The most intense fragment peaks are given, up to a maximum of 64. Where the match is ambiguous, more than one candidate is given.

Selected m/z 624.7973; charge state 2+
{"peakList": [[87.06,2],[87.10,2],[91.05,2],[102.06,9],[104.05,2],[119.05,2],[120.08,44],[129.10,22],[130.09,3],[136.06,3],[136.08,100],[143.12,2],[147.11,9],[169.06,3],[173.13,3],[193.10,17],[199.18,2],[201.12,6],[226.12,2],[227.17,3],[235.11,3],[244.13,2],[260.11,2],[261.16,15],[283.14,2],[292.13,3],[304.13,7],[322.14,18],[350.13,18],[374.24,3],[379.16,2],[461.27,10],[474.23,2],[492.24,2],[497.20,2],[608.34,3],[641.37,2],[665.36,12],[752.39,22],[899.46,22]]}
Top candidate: [+42.0106]-SGYFSGFSLNK
Match confidence: high, 99%
Precursor mass error: -1.8 ppm
Explained intensity: 86%
Cleavages seen: 8 of 10
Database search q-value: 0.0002
Protein: Uncharacterized protein YPR148C (YPR148C, Q06523)
Protein positions: 2-12
Taxon: Saccharomyces cerevisiae
Assignments:
136.08 immonium Y
120.08 immonium F
129.10 y1-H2O
899.46 y8
752.39 y7
350.13 b3
322.14 a3
261.16 y2
665.36 y6
461.27 y4
147.11 y1
102.06 a1
201.12 int(SL)
235.11 int(FS)
374.24 y3
173.13 int(SL-CO)
169.06 b2-H2O
292.13 int(FSG)
608.34 y5
130.09 y1-NH3
497.20 b4
87.06 immonium N
379.16 int(SGFS)
244.13 y2-NH3

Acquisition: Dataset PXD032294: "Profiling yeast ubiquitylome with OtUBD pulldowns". Sample from Saccharomyces cerevisiae. Recorded for this sample: material: whole cell lysate, affinity pulldown eluate; medium: YPD; time: mid-exponential phase. Digest: trypsin. Spectrometer: Q Exactive.